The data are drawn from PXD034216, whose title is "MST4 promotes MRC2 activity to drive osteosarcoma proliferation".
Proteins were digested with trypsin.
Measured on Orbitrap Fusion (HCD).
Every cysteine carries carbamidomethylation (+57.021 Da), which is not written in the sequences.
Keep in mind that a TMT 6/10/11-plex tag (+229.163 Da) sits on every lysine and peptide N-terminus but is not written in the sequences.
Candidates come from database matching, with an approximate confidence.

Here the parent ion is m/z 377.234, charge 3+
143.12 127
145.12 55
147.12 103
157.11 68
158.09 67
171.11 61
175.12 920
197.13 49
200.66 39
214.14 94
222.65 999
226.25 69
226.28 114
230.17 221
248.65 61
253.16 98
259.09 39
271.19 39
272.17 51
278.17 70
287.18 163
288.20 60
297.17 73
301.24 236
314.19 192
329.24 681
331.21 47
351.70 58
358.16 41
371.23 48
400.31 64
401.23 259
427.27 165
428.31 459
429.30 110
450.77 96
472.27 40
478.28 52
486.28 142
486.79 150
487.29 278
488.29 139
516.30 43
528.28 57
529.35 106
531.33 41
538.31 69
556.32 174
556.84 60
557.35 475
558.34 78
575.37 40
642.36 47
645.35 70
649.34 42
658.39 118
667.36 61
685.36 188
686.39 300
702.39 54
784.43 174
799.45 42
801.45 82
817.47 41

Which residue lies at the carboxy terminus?
Arginine, i.e. R.

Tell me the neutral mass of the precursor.
Using (m/z − 1.00728) × 3, the mass is 1128.680 Da.

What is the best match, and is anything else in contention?
- VVEEIRR, confident

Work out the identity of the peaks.
222.65 is y3^2, 175.12 is y1, 329.24 is b1, 557.35 is b3, 428.31 is b2, 686.39 is b4, 401.23 is y6^2, 301.24 is a1, 230.17 is intact tag, 314.19 is y2-NH3, 685.36 is y5-NH3, 556.32 is y4-NH3, 784.43 is y6-NH3, 427.27 is y3-NH3, 287.18 is y4^2, 658.39 is a4, 529.35 is a3, 214.14 is y3-NH3^2, 801.45 is y6, 278.17 is y4-H2O^2, 157.11 is y1-H2O, 158.09 is y1-NH3, 400.31 is a2, 351.70 is y5^2, 528.28 is internal EEIR, 702.39 is y5, 371.23 is precursor-H2O^3, 331.21 is y2, 358.16 is internal VEE, 259.09 is internal EE